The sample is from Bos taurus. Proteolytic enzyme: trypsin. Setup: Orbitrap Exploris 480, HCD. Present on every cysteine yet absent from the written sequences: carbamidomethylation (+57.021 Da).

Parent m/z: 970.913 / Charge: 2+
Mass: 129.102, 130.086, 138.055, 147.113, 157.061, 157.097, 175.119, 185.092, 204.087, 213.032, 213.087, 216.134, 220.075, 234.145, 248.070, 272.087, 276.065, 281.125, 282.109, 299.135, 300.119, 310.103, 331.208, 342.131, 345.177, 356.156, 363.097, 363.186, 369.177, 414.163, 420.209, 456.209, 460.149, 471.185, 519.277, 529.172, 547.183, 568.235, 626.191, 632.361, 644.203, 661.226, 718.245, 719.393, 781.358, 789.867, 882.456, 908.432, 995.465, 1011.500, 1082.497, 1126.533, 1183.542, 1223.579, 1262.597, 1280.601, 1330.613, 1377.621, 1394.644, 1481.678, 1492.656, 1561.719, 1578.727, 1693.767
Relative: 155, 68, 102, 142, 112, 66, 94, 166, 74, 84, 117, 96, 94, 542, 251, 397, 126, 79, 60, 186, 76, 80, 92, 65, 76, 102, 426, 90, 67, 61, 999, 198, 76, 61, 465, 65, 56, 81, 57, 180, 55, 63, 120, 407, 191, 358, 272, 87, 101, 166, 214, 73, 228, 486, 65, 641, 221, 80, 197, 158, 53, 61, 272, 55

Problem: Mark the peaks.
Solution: 147.113 is y_1 +K, 234.145 is y_2 +S, 363.186 is y_3 +E, 420.209 is y_4 +G, 519.277 is y_5 +V, 632.361 is y_6 +L, 719.393 is y_7 +S, 882.456 is y_8 +Y, 1011.500 is y_9 +E, 1126.533 is y_10 +D, 1223.579 is y_11 +P, 1280.601 is y_12 +G, 1394.644 is y_13 +N, 1481.678 is y_14 +S, 1578.727 is y_15 +P, 789.867 is y_15^2, 1693.767 is y_16 +D, 248.070 is b_2 +SC, 363.097 is b_3 +D, 460.149 is b_4 +P, 547.183 is b_5 +S, 661.226 is b_6 +N, 718.245 is b_7 +G, 129.102 is y_1-18, 130.086 is y_1-17, 216.134 is y_2-18, 345.177 is y_3-18, 1262.597 is y_12-18, 1377.621 is y_13-17, 781.358 is y_15-17^2, 529.172 is b_5-18, 644.203 is b_6-17, 220.075 is a_2, 157.097 is internal-VG, 185.092 is internal-PS, 213.087 is internal-DP, 276.065 is internal-CD, 281.125 is internal-PSN-18, 282.109 is internal-DPS-18, 299.135 is internal-PSN, 300.119 is internal-DPS, 342.131 is internal-PDE, 356.156 is internal-PSNG, 414.163 is internal-DPSN, 568.235 is internal-PSNGPD

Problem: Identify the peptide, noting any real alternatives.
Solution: SCDPSNGPDEYSLVGESK, almost certain

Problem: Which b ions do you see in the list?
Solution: b2, b3, b4, b5, b6 and b7.

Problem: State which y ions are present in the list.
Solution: y1, y2, y3, y4, y5, y6, y7, y8, y9, y10, y11, y12, y13, y14, y15 and y16.